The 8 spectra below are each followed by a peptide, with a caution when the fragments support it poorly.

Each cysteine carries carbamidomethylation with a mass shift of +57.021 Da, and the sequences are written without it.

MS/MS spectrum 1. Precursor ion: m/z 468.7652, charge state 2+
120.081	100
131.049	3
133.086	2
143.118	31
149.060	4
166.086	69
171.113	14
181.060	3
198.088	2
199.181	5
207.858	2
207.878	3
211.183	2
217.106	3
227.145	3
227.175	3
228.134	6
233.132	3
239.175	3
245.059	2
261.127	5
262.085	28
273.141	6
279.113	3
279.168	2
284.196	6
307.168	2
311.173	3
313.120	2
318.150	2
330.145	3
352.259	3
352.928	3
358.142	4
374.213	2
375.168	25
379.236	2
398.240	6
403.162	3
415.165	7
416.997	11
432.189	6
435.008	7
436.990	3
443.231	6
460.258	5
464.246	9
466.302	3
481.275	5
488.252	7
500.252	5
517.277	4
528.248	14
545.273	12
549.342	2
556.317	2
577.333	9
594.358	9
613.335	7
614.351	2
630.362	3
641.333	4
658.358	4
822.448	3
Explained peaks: 166.086: y1 +F, 279.168: y2 +I, 171.113: b2 +GL, 284.196: b3 +I, 398.240: b4 +N, 545.273: b5 +M[Oxidation], 658.358: b6 +L, 481.275: b5-CH4SO, 528.248: b5-NH3, 594.358: b6-CH4SO, 641.333: b6-NH3, 143.118: a2, 517.277: a5, 630.362: a6, 199.181: internal LI-CO, 227.175: internal LI, 228.134: internal IN, 233.132: internal M[Oxidation]L-CO, 261.127: internal M[Oxidation]L, 262.085: internal NM[Oxidation], 374.213: internal M[Oxidation]LI, 375.168: internal INM[Oxidation], 488.252: internal LINM[Oxidation], 120.081: imm. F
Interpretation: GLINM[Oxidation]LIF
How sure: very strong
Could also be: n/a
Precursor mass error: +0.9 ppm
Observed mass: 935.516 Da

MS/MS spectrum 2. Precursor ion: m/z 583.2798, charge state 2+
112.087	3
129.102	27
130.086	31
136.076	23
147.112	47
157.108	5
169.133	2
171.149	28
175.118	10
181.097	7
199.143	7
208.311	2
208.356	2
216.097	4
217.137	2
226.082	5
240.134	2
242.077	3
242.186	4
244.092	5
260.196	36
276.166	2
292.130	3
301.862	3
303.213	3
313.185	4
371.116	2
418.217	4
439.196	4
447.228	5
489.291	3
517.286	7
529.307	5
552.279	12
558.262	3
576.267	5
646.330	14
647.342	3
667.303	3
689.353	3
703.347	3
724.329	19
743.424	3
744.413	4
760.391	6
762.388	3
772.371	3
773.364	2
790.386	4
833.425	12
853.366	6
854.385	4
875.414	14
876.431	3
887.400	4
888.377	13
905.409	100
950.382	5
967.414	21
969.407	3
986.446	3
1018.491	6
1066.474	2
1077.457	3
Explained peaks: 175.118: y1 +R, 276.166: y2 +T, 439.196: y3 +M[Dioxidation], 552.279: y4 +I, 667.303: y5 +D, 724.329: y6 +G, 853.366: y7 +E, 967.414: y8 +N, 1066.474: y9 +V, 199.143: b2 +VV, 313.185: b3 +N, 157.108: y1-H2O, 950.382: y8-NH3, 171.149: a2, 112.087: imm. R-NH3
Interpretation: VVNEGDIM[Dioxidation]TR
How sure: strong
Could also be: n/a
Precursor mass error: +0.5 ppm
Observed mass: 1164.545 Da

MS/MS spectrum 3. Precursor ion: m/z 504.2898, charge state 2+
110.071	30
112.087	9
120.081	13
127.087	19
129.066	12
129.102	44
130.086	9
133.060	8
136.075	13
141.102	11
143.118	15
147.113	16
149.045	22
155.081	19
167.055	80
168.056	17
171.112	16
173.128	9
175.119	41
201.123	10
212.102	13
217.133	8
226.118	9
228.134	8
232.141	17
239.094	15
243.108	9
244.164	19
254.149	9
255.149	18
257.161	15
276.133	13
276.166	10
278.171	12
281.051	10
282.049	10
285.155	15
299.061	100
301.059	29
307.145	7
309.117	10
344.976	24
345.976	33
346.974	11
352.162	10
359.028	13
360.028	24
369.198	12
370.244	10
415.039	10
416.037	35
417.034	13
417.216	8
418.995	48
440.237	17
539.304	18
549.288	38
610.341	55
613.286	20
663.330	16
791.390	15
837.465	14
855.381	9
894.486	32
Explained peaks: 175.119: y1 +R, 440.237: y3 +QH, 539.304: y4 +V, 610.341: y5 +A, 837.465: y8 +GGI, 894.486: y9 +G, 171.112: b2 +LG, 228.134: b3 +G, 285.155: b4 +G, 143.118: a2, 257.161: a4, 110.071: imm. H, 112.087: imm. R-NH3
Interpretation: LGGGIAVQHR
How sure: very strong
Could also be: n/a
Precursor mass error: -2.1 ppm
Observed mass: 1006.565 Da

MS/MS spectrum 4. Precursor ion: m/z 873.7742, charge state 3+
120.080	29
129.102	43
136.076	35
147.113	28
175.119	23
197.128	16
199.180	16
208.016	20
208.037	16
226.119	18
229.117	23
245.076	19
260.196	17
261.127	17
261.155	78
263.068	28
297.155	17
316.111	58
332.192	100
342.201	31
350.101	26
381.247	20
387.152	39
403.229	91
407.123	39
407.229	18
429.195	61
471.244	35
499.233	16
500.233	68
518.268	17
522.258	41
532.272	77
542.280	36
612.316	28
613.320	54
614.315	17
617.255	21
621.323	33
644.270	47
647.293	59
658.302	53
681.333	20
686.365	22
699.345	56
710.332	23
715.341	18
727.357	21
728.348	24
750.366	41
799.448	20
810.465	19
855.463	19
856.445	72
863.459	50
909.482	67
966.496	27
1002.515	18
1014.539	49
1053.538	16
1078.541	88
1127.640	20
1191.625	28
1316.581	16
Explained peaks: 147.113: y1 +K, 260.196: y2 +L, 407.229: y3 +M[Oxidation], 522.258: y4 +D, 621.323: y5 +V, 750.366: y6 +E, 863.459: y7 +L, 1078.541: y9 +SQ, 1191.625: y10 +L, 715.341: b6, 658.302: b12++, 129.102: y1-H2O, 686.365: y6-CH4SO, 799.448: y7-CH4SO, 1014.539: y9-CH4SO
Interpretation: M[Dioxidation]ITHISPLGSMDLLSQLEVDM[Oxidation]LK
How sure: moderate
Could also be: MITHISPLGSM[Dioxidation]DLLSQLEVDM[Oxidation]LK, very weak
Same sequence; the site is what is uncertain.
Observed mass: 2618.301 Da

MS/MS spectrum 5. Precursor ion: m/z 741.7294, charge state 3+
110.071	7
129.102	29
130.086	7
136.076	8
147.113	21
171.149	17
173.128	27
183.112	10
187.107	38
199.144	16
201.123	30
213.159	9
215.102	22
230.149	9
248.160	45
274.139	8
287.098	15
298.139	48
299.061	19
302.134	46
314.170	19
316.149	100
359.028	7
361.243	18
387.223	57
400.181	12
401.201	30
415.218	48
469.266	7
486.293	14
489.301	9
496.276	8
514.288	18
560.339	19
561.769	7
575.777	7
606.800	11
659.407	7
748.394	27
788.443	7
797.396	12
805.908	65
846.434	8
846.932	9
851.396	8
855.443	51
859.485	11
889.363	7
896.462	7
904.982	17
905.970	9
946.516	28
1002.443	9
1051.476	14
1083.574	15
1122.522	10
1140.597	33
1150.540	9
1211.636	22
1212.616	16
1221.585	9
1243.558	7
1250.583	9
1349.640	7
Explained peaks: 147.113: y1 +K, 248.160: y2 +T, 361.243: y3 +I, 489.301: y4 +Q, 560.339: y5 +A, 659.407: y6 +V, 788.443: y7 +E, 859.485: y8 +A, 946.516: y9 +S, 1211.636: y12 +AGH, 748.394: y15++ +GNL, 805.908: y16++ +N[Deamidated], 855.443: y17++ +V, 904.982: y18++ +V, 201.123: b2 +LS, 316.149: b3 +D, 415.218: b4 +V, 514.288: b5 +V, 1083.574: b11, 1140.597: b12 +G, 129.102: y1-H2O, 130.086: y1-NH3, 230.149: y2-H2O, 797.396: y16-NH3++, 846.434: y17-H2O++, 846.932: y17-NH3++, 896.462: y18-NH3++, 183.112: b2-H2O, 298.139: b3-H2O, 496.276: b5-H2O, 173.128: a2, 387.223: a4, 486.293: a5, 171.149: internal VV-CO, 187.107: internal DV-CO, 199.144: internal VV, 215.102: internal DV, 287.098: internal N[Deamidated]GN, 302.134: internal SDV, 314.170: internal DVV, 400.181: internal N[Deamidated]GNL, 401.201: internal SDVV, 110.071: imm. H
Interpretation: LSDVVVN[Deamidated]GNLAGHSAEVAQITK
How sure: very strong
Could also be: n/a
Precursor mass error: +5.4 ppm
Observed mass: 2222.166 Da

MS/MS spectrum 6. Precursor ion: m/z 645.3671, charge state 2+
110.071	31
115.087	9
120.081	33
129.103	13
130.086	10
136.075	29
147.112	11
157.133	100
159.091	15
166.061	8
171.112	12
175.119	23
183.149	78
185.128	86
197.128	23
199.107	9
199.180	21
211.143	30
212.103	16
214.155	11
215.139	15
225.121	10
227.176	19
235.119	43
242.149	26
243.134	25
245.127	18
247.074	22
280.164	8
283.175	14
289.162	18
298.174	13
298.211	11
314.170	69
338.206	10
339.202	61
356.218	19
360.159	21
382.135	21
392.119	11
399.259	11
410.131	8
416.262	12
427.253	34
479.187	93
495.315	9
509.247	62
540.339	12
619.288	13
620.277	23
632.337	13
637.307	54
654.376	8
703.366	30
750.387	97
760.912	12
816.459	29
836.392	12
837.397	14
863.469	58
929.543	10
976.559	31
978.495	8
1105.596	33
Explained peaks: 175.119: y1 +R, 289.162: y3 +GG, 509.247: y5 +GY, 637.307: y6 +Q, 750.387: y7 +L, 863.469: y8 +L, 976.559: y9 +L, 1105.596: y10 +E, 185.128: b2 +AI, 314.170: b3 +E, 427.253: b4 +L, 540.339: b5 +L, 620.277: y6-NH3, 157.133: a2, 399.259: a4, 199.180: internal LL-CO, 214.155: internal LQ-CO, 215.139: internal IE-CO, 225.121: internal IE-H2O, 227.176: internal LL, 242.149: internal LQ, 243.134: internal IE, 338.206: internal IEL-H2O, 356.218: internal IEL, 136.075: imm. Y
Interpretation: AIELLLQGYGGR
How sure: very strong
Could also be: n/a
Precursor mass error: +4.4 ppm
Observed mass: 1288.720 Da

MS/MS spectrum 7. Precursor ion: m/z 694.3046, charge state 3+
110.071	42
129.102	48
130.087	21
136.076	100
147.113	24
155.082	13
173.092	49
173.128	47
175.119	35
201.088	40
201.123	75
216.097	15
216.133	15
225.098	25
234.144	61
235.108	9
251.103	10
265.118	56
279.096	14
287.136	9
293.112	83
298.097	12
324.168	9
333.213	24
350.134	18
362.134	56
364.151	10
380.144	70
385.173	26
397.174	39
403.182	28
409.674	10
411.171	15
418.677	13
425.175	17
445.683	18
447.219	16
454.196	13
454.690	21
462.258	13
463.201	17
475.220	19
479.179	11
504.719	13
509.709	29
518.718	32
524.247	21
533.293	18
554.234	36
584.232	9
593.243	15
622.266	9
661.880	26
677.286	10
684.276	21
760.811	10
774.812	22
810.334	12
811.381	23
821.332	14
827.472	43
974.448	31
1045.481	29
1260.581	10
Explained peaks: 147.113: y1 +K, 234.144: y2 +S, 333.213: y3 +V, 462.258: y4 +E, 533.293: y5 +A, 811.381: y7 +DY, 974.448: y8 +Y, 1045.481: y9 +A, 1260.581: y11 +SQ, 201.088: b2 +AE, 425.175: b4 +SH, 524.247: b5 +V, 684.276: b6 +C, 821.332: b7 +H, 411.171: b7++, 454.690: b8++ +S, 518.718: b9++ +Q, 554.234: b10++ +A, 774.812: b13++ +YDY, 810.334: b14++ +A, 129.102: y1-H2O, 130.087: y1-NH3, 216.133: y2-H2O, 445.683: b8-H2O++, 509.709: b9-H2O++, 173.092: a2, 216.097: internal SQ, 225.098: internal SH, 235.108: internal AY, 251.103: internal YD-CO, 279.096: internal YD, 287.136: internal SQA, 298.097: internal CH, 324.168: internal SHV, 350.134: internal AYD, 364.151: internal YAE, 479.179: internal DYAE, 110.071: imm. H, 136.076: imm. Y
Interpretation: AESHVCHSQAYDYAEVSK
How sure: very strong
Could also be: n/a
Precursor mass error: -1.8 ppm
Observed mass: 2079.892 Da

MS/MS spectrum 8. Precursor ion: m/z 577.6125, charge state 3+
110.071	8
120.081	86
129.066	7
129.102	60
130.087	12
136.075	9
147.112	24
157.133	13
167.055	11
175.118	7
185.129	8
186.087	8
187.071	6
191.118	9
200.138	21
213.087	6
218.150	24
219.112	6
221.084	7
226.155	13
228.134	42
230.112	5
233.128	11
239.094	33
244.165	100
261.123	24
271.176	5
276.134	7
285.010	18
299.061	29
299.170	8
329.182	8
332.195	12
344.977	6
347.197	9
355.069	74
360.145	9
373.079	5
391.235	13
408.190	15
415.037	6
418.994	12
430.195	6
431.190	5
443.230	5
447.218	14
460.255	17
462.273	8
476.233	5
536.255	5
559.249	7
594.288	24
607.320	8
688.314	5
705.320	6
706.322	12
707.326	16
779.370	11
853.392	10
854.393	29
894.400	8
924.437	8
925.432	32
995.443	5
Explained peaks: 147.112: y1 +K, 218.150: y2 +A, 332.195: y3 +N, 447.218: y4 +D, 594.288: y5 +F, 779.370: y7 +GQ, 894.400: y8 +N[Deamidated], 995.443: y9 +T, 200.138: b2 +KA, 460.255: b4 +PY, 607.320: b5 +F, 476.233: b8++ +QTN[Deamidated], 129.102: y1-H2O, 130.087: y1-NH3, 430.195: y4-NH3, 705.320: y6-NH3, 443.230: b4-NH3, 408.190: internal PYF, 120.081: imm. F, 136.075: imm. Y, 706.322: y6-NH3 iso1
Interpretation: KAPYFQTN[Deamidated]GQFDNAK with an M+1 precursor
How sure: strong
Could also be: n/a
Observed mass: 1729.816 Da (M+1 peak)

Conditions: The peptides result from digestion with trypsin. Run on Q Exactive, fragmented with HCD.